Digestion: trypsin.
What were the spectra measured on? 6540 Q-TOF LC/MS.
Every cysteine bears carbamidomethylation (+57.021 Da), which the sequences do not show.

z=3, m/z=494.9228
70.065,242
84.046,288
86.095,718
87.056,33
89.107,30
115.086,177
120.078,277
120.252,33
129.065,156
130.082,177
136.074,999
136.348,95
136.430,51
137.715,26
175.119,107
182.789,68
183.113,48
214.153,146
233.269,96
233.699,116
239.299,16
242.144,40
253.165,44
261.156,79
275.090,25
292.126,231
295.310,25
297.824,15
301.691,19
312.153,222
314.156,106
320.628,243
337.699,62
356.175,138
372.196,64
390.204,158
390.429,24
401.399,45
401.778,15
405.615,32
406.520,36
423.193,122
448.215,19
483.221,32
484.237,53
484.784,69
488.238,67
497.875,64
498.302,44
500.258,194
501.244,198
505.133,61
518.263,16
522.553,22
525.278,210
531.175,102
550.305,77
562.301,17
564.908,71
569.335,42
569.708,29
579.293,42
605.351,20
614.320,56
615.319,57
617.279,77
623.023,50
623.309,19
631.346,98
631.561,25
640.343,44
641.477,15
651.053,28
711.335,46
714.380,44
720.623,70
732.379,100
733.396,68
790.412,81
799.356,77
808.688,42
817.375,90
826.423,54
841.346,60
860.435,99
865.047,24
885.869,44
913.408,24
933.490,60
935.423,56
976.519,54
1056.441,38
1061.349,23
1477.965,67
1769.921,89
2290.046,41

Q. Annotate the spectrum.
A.
y1 175.119
y3 390.204
y4 518.263
y5 631.346
y6 732.379
y7 860.435
b2 292.126
b5 623.309
y3-18 372.196
y4-18 500.258
y4-17 501.244
y5-17 614.320
y6-18 714.380
int(FAQT) 448.215
Q-17 immonium 84.046
L/I immonium 86.095
F immonium 120.078
Y immonium 136.074

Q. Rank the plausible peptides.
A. YQLFAQTLQQSR
ID confidence: 0.99
Next best: -

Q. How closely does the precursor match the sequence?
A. The error is -10.8 ppm relative to the theoretical m/z of 494.9282.

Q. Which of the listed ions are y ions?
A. y1, y3, y4, y5, y6 and y7.

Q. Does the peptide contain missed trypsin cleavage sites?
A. No.

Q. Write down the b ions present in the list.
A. b2 and b5.